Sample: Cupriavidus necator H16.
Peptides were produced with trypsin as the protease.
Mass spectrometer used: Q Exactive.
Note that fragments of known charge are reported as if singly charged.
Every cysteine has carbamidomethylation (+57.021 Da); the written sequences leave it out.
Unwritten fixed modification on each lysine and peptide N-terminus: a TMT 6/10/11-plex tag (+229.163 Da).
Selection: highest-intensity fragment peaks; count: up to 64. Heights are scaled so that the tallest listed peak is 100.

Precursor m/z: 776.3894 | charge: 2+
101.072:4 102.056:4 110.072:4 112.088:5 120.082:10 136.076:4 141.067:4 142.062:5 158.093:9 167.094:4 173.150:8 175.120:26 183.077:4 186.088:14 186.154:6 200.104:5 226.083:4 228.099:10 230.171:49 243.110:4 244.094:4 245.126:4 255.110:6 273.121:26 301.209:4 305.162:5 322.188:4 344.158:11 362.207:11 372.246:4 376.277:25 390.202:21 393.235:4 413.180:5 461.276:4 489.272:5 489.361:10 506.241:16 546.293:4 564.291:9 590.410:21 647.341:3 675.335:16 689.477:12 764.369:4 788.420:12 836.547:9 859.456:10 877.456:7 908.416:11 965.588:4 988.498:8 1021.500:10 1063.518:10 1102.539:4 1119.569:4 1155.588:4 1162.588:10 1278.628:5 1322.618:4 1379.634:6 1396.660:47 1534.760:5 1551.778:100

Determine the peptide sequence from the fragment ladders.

Precursor: m/z 776.3894; charge: 2+; neutral mass: 1550.764 Da.

y-ion series, C-terminus onward, starting at 19.018 (water plus a proton):
y1 175.120: +156.102 = R
y2 322.188: +147.068 = F
y4 564.291: +242.103 = maybe N + Q; order not shown
y6 764.369: +200.078 = maybe A + E; order not shown
y7 877.456: +113.087 = L/I
y ion 1063.518: +186.062 = maybe W, or A + D, or E + G; order not shown
y ion 1162.588: +99.070 = V
Delta (MH+ - last y): 389.18 = C(+57.02) with the terminal +229.16

Take a proton (1.007) as the start and read the b series from the N-terminus:
b1 390.202: +389.195 = C(+57.02) with the terminal +229.16
b2 489.272: +99.070 = V
b3 546.293: +57.021 = G
b4 675.335: +129.042 = E
b5 788.420: +113.085 = L/I
b6 859.456: +71.036 = A
b7 988.498: +129.042 = E
b8 1102.539: +114.041 = N
Gap between the last b ion and the whole peptide (MH+, less water): 431.22 = unidentified residues

From b 1102.539, y 322.188 and the neutral mass: 128.05 = Q

The match is the peptide CVGELAENQFR. Its calculated mass is 1550.771 Da. Note that the steps do not separate L from I.

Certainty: very strong
Peak annotations:
1551.778 → precursor
230.171 → tag ion
175.120 → y1
390.202 → b1
675.335 → b4
788.420 → b5
362.207 → a1
1162.588 → y10
1063.518 → y9
120.082 → immonium F
859.456 → b6
564.291 → y4
158.093 → y1-NH3
988.498 → b7
877.456 → y7
112.088 → immonium R-NH3
489.272 → b2
305.162 → y2-NH3
1102.539 → b8
546.293 → b3
764.369 → y6
322.188 → y2
101.072 → immonium Q
461.276 → a2
102.056 → immonium E
647.341 → a4